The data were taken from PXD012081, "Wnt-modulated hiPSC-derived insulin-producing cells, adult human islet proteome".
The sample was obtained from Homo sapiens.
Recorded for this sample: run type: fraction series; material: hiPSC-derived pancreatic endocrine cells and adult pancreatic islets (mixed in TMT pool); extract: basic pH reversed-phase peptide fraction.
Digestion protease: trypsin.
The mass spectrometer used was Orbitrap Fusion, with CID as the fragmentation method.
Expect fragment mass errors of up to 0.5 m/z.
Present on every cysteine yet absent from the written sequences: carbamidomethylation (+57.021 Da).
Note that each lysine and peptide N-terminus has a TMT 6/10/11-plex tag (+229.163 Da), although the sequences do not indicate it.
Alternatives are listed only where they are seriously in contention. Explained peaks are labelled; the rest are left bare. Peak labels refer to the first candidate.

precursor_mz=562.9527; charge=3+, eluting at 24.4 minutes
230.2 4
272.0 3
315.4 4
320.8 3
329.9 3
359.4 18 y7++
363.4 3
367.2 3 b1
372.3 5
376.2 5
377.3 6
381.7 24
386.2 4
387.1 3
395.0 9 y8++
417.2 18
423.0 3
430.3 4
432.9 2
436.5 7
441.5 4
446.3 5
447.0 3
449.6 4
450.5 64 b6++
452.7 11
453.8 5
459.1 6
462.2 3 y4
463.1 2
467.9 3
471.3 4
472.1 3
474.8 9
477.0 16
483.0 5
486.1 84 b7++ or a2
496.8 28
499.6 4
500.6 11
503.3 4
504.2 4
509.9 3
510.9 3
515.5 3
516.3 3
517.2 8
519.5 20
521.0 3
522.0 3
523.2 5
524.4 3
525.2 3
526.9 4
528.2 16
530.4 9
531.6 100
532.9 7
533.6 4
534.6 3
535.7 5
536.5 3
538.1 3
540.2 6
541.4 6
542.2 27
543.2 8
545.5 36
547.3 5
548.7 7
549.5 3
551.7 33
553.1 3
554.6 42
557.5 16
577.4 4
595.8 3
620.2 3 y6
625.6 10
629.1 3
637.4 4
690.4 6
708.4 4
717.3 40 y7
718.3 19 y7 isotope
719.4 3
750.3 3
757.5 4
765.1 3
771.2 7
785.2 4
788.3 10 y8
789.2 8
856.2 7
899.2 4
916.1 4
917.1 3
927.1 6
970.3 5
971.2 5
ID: HM[Oxidation]GSIQAPTGDTAR (good, 90%)
PTMs: oxidation on M2
Error: +0.3 ppm
Matched intensity: 26%
Backbone bonds with an ion: 5 of 13
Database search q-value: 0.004
From protein: HEAT repeat-containing protein 6 (HEATR6, Q6AI08)
Position in protein: 1138-1151
Taxon: Homo sapiens